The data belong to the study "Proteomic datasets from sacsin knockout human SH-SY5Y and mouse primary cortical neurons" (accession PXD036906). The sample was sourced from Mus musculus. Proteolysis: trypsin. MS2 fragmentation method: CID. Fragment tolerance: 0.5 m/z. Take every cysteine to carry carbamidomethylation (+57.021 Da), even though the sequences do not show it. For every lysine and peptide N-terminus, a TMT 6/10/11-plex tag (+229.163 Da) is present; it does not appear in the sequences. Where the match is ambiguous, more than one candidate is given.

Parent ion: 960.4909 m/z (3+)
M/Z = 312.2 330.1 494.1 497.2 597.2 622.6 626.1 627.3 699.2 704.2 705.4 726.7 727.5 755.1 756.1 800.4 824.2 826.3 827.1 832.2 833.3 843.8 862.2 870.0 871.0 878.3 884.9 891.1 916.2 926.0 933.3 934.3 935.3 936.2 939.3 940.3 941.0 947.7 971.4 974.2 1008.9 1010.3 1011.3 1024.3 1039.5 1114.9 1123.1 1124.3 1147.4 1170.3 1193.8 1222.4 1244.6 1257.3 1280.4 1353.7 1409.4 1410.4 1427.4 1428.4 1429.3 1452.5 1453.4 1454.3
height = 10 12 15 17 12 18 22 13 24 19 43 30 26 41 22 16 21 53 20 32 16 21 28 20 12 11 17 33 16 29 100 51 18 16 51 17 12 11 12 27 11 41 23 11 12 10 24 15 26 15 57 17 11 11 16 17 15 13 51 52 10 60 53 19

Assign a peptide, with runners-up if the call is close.
- YTPLQTPYSFPTMLALAEEGQHR (confidence 99%)

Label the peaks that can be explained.
mz,ion
312.2,y2
497.2,y4
626.1,y5
755.1,y6
826.3,y7
939.3,y8
1010.3,y9
1123.1,y10
1452.5,y13
726.7,y13++
800.4,y14++
843.8,y15++
974.2,y17++
1024.3,y18++
1193.8,y21++
494.1,b2
704.2,b4
832.2,b5
933.3,b6
1280.4,b9
1427.4,b10
1409.4,b10-H2O
870.0,b13-H2O++
916.2,b6-NH3 or y16-H2O++
756.1,y6 isotope
827.1,y7 isotope
833.3,b5 isotope
934.3,b6 isotope
940.3,y8 isotope
1011.3,y9 isotope
1124.3,y10 isotope
1410.4,b10-H2O isotope
1428.4,b10 isotope
1453.4,y13 isotope

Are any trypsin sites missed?
The peptide contains none.

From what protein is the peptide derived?
CST complex subunit CTC1 (Ctc1, Q5SUQ9), residues 538 to 560.